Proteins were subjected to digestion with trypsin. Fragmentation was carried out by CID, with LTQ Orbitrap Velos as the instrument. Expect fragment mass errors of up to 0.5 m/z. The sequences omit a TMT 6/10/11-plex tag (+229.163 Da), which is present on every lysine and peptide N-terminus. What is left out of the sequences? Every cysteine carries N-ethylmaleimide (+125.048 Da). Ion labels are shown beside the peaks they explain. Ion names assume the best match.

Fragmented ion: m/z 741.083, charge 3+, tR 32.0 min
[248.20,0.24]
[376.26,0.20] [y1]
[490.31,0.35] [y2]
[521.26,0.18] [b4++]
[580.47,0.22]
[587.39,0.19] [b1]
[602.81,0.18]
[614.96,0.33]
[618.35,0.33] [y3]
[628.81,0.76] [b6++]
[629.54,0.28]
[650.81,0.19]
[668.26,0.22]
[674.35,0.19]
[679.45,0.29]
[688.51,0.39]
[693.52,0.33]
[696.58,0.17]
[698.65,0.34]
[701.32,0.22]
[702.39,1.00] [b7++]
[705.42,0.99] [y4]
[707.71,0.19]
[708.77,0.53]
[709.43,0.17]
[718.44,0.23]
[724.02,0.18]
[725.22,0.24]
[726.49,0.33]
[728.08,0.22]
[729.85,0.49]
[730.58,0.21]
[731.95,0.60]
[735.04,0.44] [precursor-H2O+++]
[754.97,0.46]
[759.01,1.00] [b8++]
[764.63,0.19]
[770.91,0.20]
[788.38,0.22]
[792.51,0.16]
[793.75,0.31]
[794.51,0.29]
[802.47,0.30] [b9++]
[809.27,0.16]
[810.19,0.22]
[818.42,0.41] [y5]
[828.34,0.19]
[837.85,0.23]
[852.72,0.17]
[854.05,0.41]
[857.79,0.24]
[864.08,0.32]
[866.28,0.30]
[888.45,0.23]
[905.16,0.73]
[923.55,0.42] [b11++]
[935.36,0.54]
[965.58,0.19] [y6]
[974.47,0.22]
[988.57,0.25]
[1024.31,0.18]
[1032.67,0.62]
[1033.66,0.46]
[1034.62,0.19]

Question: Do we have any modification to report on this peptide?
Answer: None to report.

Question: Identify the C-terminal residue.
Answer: K (lysine).

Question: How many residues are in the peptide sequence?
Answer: The peptide has 12 residues.

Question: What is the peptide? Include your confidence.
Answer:
#1 KPCESQFLSQNK - secure